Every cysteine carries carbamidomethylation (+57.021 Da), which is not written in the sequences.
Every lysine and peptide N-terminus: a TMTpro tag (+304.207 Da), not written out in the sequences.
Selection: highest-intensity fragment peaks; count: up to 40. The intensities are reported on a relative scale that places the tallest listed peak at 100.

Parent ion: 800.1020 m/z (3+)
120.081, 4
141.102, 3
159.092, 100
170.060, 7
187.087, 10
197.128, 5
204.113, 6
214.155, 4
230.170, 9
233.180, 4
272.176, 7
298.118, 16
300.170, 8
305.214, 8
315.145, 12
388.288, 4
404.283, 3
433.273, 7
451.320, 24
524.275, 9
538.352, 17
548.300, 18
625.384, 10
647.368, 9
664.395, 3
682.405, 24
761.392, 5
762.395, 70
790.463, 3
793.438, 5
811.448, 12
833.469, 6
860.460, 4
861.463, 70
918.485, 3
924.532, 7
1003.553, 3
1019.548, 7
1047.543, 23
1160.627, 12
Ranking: {"QDVDVWLWQLEGSSK": "high, 99%"}
Modifications: only the fixed ones
Share of listed intensity explained: 82%
Cleavages seen: 13 of 14
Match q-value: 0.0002
Protein's organism: Rattus norvegicus
Precursor neutral mass: 2397.284 Da
Identified fragments: 159.092 -> Imm-W, 272.176 -> internal WL-CO, 300.170 -> internal WL, 305.214 -> tag ion, 315.145 -> internal WQ, 433.273 -> b1+, 451.320 -> y1+, 538.352 -> y2+, 548.300 -> b2+, 625.384 -> y3+, 647.368 -> b3+, 664.395 -> y4-H2O+, 682.405 -> y4+, 762.395 -> b4+, 793.438 -> y5-H2O+, 811.448 -> y5+, 833.469 -> a5+, 861.463 -> b5+, 924.532 -> y6+, 1019.548 -> a6+, 1047.543 -> b6+, 1160.627 -> b7+

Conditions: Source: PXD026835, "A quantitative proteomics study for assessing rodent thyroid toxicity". The material is from Rattus norvegicus. Sample conditions: strain: Wistar (RjHan:WI), male; material: liver; fraction: 1. For digestion, trypsin was used. For these measurements the instrument was Q Exactive HF and fragmentation was done by HCD.